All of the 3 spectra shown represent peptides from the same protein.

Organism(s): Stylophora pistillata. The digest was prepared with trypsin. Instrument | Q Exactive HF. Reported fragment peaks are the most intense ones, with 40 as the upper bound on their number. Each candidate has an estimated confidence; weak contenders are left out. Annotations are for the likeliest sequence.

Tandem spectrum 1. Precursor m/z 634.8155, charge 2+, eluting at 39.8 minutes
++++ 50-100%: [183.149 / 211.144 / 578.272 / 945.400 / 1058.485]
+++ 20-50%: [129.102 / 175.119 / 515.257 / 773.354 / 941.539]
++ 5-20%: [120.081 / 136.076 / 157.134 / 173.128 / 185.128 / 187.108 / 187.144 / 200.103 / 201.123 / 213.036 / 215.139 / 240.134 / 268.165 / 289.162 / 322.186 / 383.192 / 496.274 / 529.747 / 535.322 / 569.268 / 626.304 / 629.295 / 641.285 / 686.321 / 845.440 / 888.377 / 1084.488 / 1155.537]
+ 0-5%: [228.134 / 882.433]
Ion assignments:
y_1	175.119
y_2	289.162
y_4	515.257
y_5	629.295
y_6	686.321
y_7	773.354
y_8	888.377
y_9	945.400
y_10	1058.485
y_10++	529.747
y_11	1155.537
y_11++	578.272
b_2	211.144
b_5	496.274
y_11-H2O++	569.268
a_2	183.149
precursor-NH3++	626.304
PLG internal	268.165
PLGD internal	383.192
Candidate peptides: {"LPLGDSGNPENR": "99%"}

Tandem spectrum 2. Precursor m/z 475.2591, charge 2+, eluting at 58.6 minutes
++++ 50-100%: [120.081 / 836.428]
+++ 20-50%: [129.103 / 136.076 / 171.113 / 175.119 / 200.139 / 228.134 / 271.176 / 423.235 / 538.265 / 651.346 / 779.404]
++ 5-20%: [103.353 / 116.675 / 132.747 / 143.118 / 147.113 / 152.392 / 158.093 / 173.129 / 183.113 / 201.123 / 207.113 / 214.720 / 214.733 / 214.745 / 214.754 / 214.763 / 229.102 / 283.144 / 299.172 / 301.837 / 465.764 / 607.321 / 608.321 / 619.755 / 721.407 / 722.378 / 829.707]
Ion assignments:
y_1	175.119
y_3	423.235
y_4	538.265
y_5	651.346
y_6	722.378
y_7	779.404
y_8	836.428
b_2	171.113
b_3	228.134
b_4	299.172
y_1-NH3	158.093
a_2	143.118
a_3	200.139
a_4	271.176
imm. F	120.081
Candidate peptides: {"LGGAIDFTR": "99%"}

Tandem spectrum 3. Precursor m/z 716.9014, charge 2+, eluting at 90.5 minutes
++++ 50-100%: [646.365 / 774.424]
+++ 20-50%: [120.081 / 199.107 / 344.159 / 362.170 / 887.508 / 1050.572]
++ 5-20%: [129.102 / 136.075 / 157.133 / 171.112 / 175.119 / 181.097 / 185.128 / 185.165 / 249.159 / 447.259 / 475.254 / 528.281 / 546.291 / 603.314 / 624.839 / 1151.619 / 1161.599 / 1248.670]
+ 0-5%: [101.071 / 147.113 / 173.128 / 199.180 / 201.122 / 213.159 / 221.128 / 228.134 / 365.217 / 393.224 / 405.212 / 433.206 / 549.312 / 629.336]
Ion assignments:
y_1	175.119
y_3	393.224
y_5	549.312
y_6	646.365
y_8	774.424
y_9	887.508
y_10	1050.572
y_11	1151.619
y_12	1248.670
y_12++	624.839
b_2	185.128
b_5	546.291
y_6-NH3	629.336
b_4-H2O	365.217
b_5-H2O	528.281
a_2	157.133
IG internal	171.112
PT-H2O internal	181.097
PT internal	199.107
GVA internal	228.134
PTY-H2O internal	344.159
PTY internal	362.170
YIGA internal	405.212
LPTY internal	475.254
PTYIGA internal	603.314
imm. F	120.081
imm. Y	136.075
Candidate peptides: {"ALPTYIGAPGVAFR": "99%"}

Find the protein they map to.
Collagen alpha-4(VI) chain (Col6a4, A0A2B4RH85).